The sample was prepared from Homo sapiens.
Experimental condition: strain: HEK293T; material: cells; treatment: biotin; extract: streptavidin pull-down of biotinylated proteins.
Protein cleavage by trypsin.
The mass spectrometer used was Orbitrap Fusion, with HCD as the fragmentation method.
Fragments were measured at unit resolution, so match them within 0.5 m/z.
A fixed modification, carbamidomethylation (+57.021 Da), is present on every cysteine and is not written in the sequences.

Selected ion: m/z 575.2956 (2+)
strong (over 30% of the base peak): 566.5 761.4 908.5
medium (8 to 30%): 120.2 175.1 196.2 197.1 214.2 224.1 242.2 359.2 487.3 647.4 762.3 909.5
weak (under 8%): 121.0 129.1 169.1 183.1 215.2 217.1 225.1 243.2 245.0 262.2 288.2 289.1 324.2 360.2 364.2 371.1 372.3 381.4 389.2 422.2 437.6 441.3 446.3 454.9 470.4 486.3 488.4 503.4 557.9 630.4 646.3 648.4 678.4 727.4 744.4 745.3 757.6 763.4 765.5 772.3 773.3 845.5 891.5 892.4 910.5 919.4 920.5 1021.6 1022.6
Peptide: QLFNCQALR
Probability correct: 99%
Chemical formula: C49H80N16O14S; Calculated mass: 1148.5761 Da; Error: +0.5 ppm; Bond coverage: 8 of 8; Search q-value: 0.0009; Protein match: Leucine-rich repeat-containing protein 7 (LRRC7, Q96NW7); Residues: 64-72; Neutral mass: 1148.577 Da
Ion assignments: y1 (175.1), y2 (288.2), y3 (359.2), y4 (487.3), y5 (647.4), y5^2 (324.2), y6 (761.4), y6^2 (381.4), y7 (908.5), y7^2 (454.9), y8 (1021.6), b2 (242.2), b3 (389.2), y4-NH3 (470.4), y6-NH3 (744.4), y7-NH3 (891.5), b2-H2O (224.1), b3-NH3 (372.3), b4-NH3 (486.3), b5-NH3 (646.3), a2 (214.2), parent-H2O^2 (566.5), F immonium (120.2), y3 13C (360.2), y4 13C (488.4), y5 13C (648.4), y6-NH3 13C (745.3), y6 13C (762.3), y7-NH3 13C (892.4), y7 13C (909.5), y8 13C (1022.6)